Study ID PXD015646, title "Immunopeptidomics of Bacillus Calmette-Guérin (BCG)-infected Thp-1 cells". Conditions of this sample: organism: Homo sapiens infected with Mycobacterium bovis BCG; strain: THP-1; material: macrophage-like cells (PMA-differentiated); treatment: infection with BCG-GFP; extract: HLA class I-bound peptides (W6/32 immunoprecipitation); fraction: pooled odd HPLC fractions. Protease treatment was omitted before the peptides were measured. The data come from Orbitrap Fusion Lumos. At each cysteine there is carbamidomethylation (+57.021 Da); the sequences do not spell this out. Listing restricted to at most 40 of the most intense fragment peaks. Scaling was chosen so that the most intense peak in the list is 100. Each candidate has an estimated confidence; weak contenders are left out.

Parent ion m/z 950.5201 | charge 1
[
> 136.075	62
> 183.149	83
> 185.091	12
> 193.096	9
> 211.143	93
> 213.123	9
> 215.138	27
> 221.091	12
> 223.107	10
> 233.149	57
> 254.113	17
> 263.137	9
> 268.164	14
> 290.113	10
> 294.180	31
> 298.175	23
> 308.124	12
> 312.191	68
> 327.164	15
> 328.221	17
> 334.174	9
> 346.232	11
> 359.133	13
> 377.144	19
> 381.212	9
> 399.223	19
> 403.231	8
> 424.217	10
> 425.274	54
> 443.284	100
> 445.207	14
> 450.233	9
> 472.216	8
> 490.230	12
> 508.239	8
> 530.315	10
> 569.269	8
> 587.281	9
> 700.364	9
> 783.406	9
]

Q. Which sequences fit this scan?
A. IGYSSPLTL 99%

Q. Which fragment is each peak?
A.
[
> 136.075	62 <Imm-Y>
> 183.149	83 <?>
> 185.091	12 <?>
> 193.096	9 <?>
> 211.143	93 <?>
> 213.123	9 <?>
> 215.138	27 <y2-H2O>
> 221.091	12 <?>
> 223.107	10 <?>
> 233.149	57 <y2>
> 254.113	17 <?>
> 263.137	9 <?>
> 268.164	14 <?>
> 290.113	10 <GYS-H2O internal>
> 294.180	31 <PLT-H2O internal>
> 298.175	23 <SPL internal>
> 308.124	12 <GYS internal>
> 312.191	68 <PLT internal>
> 327.164	15 <?>
> 328.221	17 <y3-H2O>
> 334.174	9 <b3>
> 346.232	11 <y3>
> 359.133	13 <?>
> 377.144	19 <?>
> 381.212	9 <?>
> 399.223	19 <SPLT internal>
> 403.231	8 <?>
> 424.217	10 <?>
> 425.274	54 <y4-H2O>
> 443.284	100 <y4>
> 445.207	14 <?>
> 450.233	9 <?>
> 472.216	8 <?>
> 490.230	12 <b5-H2O>
> 508.239	8 <b5>
> 530.315	10 <y5>
> 569.269	8 <?>
> 587.281	9 <b6-H2O>
> 700.364	9 <b7-H2O>
> 783.406	9 <?>
]

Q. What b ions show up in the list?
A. b3 and b5.

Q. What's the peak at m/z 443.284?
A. That's y4 at m/z 443.284, in other words the last 4 residues (PLTL), charge 1+.